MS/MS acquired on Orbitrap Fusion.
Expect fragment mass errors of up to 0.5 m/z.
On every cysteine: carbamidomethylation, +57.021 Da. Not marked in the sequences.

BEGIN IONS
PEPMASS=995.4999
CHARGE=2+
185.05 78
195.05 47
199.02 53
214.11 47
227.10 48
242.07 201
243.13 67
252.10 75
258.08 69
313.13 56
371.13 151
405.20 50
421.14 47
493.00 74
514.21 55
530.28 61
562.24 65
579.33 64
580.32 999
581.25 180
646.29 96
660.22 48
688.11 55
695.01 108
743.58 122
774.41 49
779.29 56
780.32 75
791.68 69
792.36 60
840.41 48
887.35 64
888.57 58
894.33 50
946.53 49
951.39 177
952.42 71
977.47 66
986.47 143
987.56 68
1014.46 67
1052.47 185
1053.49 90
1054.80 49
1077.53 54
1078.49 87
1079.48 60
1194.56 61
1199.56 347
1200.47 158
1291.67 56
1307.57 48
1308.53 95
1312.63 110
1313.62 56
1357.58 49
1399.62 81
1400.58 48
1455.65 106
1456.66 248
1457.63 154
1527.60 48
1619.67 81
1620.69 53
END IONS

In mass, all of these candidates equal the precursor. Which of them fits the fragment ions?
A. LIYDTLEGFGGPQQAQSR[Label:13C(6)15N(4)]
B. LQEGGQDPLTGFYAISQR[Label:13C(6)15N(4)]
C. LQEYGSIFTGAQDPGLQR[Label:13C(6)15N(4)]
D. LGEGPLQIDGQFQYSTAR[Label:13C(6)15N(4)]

C. The b and y ion matches total 4 for A, 8 for B, 15 for C and 2 for D.

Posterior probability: 0.99
Fragment assignments: 580.32: y5+ | 1199.56: y11+ | 1456.66: y14+ | 242.07: b2+ | 1052.47: y10+ | 581.25: y5+ isotope | 951.39: y9+ | 1200.47: y11+ isotope | 1457.63: y14+ isotope | 371.13: b3+ | 986.47: parent-H2O++ | 1312.63: y12+ | 1053.49: y10+ isotope | 1078.49: b10-H2O+ | 1399.62: y13+ | 1619.67: y15+ | 185.05: y1+ | 952.42: y9+ isotope | 562.24: y5-H2O+ | 313.13: y2+ | 1313.62: y12+ isotope | 1620.69: y15+ isotope | 894.33: y8+ | 774.41: b7-NH3+ | 1400.58: y13+ isotope | 660.22: b6-H2O+ | 214.11: a2+